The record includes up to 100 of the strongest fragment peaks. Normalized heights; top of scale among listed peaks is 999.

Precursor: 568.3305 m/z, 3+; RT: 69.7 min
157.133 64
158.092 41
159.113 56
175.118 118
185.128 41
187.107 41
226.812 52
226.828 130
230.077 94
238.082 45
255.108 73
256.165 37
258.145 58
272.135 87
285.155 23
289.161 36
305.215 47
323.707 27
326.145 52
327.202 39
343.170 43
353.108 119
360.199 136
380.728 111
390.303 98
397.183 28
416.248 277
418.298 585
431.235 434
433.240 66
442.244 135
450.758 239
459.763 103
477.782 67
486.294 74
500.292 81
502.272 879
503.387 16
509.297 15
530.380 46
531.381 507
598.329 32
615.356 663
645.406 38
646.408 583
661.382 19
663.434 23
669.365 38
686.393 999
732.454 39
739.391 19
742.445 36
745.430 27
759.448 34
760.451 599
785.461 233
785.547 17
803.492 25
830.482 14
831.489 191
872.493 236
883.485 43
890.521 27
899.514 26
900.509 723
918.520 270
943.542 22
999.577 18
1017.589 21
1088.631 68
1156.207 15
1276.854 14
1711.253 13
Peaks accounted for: AI-28 internal (157.133), y1-17 (158.092), SV-28 internal (159.113), y1 (175.118), AI internal (185.128), SV internal (187.107), DN internal (230.077), AIA internal (256.165), ASV internal (258.145), y2-17 (272.135), y2 (289.161), whole tag (305.215), AIAA internal (327.202), y3-17 (343.170), y3 (360.199), a1 (390.303), b1 (418.298), y4 (431.235), y5 (502.272), a2 (503.387), b2 (531.381), y6-17 (598.329), y6 (615.356), b3 (646.408), y7-17 (669.365), y7 (686.393), a4 (732.454), b4-18 (742.445), b4 (760.451), y8 (785.461), a5 (803.492), b5 (831.489), y9 (872.493), a6 (890.521), b6-18 (900.509), b6 (918.520), b7-18 (999.577), b7 (1017.589), b8 (1088.631)
Proposed peptides:
* [TMTpro]-IIDNASVAIAAANR (prob. 99%)
PTMs: a TMTpro tag on the N-terminus
Precursor error: -0.1 ppm
Explained intensity: 80%
Bonds covered: 13 of 13
Precursor neutral mass: 1701.970 Da

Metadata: The sample under study is from Bdellovibrio bacteriovorus HD100. Sample conditions: strain: HD100 and K-12 MG1655; material: cell pellet; genotype: wild type; medium: Ca/HEPES buffer. The proteins had been digested by trypsin. The peptides were measured on Orbitrap Fusion Lumos.